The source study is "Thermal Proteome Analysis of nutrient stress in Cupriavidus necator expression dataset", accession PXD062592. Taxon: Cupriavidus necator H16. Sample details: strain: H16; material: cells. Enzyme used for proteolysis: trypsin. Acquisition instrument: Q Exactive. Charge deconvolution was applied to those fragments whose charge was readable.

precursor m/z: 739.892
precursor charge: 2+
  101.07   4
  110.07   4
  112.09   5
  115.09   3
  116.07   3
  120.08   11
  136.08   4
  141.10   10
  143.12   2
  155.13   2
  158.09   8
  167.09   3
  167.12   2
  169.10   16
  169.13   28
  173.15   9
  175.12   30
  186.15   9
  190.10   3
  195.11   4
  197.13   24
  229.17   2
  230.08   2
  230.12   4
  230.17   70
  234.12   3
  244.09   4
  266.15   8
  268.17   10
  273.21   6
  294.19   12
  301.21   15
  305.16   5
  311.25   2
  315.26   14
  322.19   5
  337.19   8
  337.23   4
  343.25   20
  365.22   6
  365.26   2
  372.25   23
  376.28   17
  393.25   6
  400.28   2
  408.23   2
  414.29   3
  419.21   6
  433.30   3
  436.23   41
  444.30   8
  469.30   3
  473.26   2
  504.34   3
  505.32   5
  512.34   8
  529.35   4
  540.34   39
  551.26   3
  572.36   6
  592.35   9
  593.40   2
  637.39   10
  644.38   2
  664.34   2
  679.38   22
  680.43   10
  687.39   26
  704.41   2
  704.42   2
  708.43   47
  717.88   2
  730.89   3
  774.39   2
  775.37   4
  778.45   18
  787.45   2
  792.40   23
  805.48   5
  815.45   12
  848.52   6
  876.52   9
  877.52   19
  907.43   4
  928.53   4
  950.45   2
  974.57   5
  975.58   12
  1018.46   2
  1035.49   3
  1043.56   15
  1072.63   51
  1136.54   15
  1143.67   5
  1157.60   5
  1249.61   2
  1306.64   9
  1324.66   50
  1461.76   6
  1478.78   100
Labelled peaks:
  175.12 y_1 +R
  322.19 y_2 +F
  436.23 y_3 +N
  551.26 y_4 +D
  664.34 y_5 +L
  792.40 y_6 +Q
  907.43 y_7 +D
  1035.49 y_8 +Q
  1136.54 y_9 +T
  343.25 b_1 +[TMT6plex]-L
  444.30 b_2 +T
  572.36 b_3 +Q
  687.39 b_4 +D
  815.45 b_5 +Q
  928.53 b_6 +L
  1043.56 b_7 +D
  1157.60 b_8 +N
  158.09 y_1-17
  305.16 y_2-17
  419.21 y_3-17
  774.39 y_6-18
  775.37 y_6-17
  1018.46 y_8-17
  315.26 a_1
  787.45 a_5
  730.89 precursor-18^2
  1478.78 precursor
  101.07 immonium Q
  112.09 immonium R-17
  120.08 immonium F
  230.17 whole tag
ID: [TMT6plex]-LTQDQLDNFR
Confidence: 0.99
Modifications: a TMT 6/10/11-plex tag on the N-terminus; Chemical formula: C61[13C]4H104N17[15N]O21; Explained intensity: 41%; Species: Cupriavidus necator; Measured neutral mass: 1477.769 Da; Order not fixed by the main ion series: none